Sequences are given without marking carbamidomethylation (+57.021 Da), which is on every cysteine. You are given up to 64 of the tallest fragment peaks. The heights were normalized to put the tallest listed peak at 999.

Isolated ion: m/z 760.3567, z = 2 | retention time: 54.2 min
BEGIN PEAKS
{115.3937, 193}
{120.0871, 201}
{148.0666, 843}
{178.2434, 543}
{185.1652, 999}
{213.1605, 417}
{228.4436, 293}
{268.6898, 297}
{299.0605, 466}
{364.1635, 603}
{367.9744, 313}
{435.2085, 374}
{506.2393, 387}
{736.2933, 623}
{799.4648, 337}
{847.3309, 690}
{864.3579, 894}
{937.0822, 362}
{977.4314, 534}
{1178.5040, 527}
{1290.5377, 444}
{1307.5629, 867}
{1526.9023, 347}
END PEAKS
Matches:
1. VIENSIQDDAACGK, probability 0.99
PTMs: only the fixed ones | Chemical formula: C61H102N18O25S | Monoisotopic mass: 1518.6984 Da | Mass error: +0.3 ppm | Explained intensity: 64% | Backbone bonds with an ion: 8 of 13 | Neutral mass: 1518.699 Da | Stretches of unproven order: V1-I2, N4-S5, C12-K14
Identified fragments:
364.16: y3
435.21: y4
506.24: y5
736.29: y7
864.36: y8
977.43: y9
1178.50: y11
1307.56: y12
213.16: b2
847.33: y8-NH3
1290.54: y12-NH3
185.17: a2

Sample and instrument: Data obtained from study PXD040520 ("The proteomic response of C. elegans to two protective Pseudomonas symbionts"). Sample species: Caenorhabditis elegans. Sample conditions: material: whole body; genotype: wild type; treatment: Escherichia coli OP50 (control); time: 12 h post L4 (young adult); medium: peptone-free medium plates. Enzyme used for proteolysis: trypsin. Instrument: Orbitrap Fusion Lumos (fragmentation by HCD).